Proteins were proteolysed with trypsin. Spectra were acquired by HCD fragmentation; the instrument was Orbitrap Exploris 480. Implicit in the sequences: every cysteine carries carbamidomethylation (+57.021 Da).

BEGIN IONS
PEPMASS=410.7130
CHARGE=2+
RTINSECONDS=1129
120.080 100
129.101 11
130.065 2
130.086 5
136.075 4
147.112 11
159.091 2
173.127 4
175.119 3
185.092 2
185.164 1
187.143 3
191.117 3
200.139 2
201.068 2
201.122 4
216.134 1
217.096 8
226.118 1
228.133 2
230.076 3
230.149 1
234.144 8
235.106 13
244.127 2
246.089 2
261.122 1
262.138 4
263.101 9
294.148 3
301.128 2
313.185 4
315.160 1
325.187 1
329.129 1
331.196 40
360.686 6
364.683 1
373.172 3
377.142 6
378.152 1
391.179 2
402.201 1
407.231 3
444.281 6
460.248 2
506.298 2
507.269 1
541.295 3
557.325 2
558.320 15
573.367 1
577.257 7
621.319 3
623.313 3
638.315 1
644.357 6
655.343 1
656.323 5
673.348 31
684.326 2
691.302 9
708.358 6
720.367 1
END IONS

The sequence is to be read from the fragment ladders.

A neutral mass of 819.411 Da follows from the precursor at m/z 410.7130 with charge 2+.

Here is the y series, read from the C-terminus and starting from water plus a proton (19.018):
y1 147.112: +128.094 = K
y2 234.144: +87.032 = S
y3 331.196: +97.052 = P
y4 444.281: +113.085 = L/I
y5 558.320: +114.039 = N
y6 673.348: +115.028 = D
Mass difference, last y ion to MH+: 147.07 = F

Here is the b series, read from the N-terminus and starting from a proton (1.007):
b2 263.101: +262.094 = a gap, perhaps D + F, or M + M
b3 377.142: +114.041 = N

matched_peptide = FDNLPSK; calculated_mass = 819.413 Da. Telling L from I takes more than these masses.

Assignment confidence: high, 99%
Peaks accounted for:
m/z 120.080: F immonium
m/z 331.196: y_3
m/z 673.348: y_6
m/z 558.320: y_5
m/z 235.106: a_2
m/z 147.112: y_1
m/z 129.101: y_1-H2O
m/z 263.101: b_2
m/z 234.144: y_2
m/z 377.142: b_3
m/z 444.281: y_4
m/z 656.323: y_6-NH3
m/z 130.086: y_1-NH3
m/z 313.185: y_3-H2O
m/z 541.295: y_5-NH3
m/z 230.076: internal-DN
m/z 200.139: internal-NL-CO
m/z 185.092: internal-PS
m/z 228.133: internal-NL
m/z 402.201: parent-NH3^2
m/z 216.134: y_2-H2O
m/z 655.343: y_6-H2O
m/z 325.187: internal-NLP